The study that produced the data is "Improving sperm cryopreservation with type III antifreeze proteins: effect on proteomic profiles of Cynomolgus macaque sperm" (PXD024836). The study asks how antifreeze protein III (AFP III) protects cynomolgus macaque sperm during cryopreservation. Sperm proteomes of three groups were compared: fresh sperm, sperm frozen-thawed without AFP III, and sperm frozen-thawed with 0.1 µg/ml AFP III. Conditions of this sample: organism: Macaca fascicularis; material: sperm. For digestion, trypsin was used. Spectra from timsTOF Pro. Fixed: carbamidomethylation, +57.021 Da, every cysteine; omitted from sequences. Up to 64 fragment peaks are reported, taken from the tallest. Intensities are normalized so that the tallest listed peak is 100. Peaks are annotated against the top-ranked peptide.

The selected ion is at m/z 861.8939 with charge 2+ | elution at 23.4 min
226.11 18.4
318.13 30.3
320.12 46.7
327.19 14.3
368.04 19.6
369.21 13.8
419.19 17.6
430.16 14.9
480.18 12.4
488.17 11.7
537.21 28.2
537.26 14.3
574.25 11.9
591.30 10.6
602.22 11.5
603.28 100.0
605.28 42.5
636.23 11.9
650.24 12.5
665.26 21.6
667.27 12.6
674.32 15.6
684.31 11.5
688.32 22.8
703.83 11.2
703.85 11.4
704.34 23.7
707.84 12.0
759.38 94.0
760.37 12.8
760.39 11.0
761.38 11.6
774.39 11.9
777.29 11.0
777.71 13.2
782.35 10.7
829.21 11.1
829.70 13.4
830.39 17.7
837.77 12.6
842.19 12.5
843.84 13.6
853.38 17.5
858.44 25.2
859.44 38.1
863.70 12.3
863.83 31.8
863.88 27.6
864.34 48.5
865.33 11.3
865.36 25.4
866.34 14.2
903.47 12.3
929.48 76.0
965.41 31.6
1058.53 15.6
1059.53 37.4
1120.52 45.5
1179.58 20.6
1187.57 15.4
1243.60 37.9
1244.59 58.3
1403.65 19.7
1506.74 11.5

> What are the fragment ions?
320.12 = y3+ +GPM[Oxidation], 419.19 = y4+ +V, 603.28 = y6+ +PS, 759.38 = y7+ +R, 858.44 = y8+ +V, 929.48 = y9+ +A, 1058.53 = y10+ +E, 1243.60 = y12+ +GQ, 703.85 = y13++ +Y, 480.18 = b4+, 537.21 = b5+ +G, 665.26 = b6+ +Q, 865.36 = b8+ +EA, 1120.52 = b10+ +VR, 1403.65 = b13+ +PSV, 777.29 = b7-NH3+, 853.38 = precursor-NH3++

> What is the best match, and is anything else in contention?
GCVYGQEAVRPSVGPM[Oxidation]
Assignment confidence: 99%

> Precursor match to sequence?
Error -7.7 ppm vs. calculated m/z 861.9005.

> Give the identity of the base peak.
m/z 603.28 represents y6+, namely the last 6 residues (PSVGPM), charge 1+.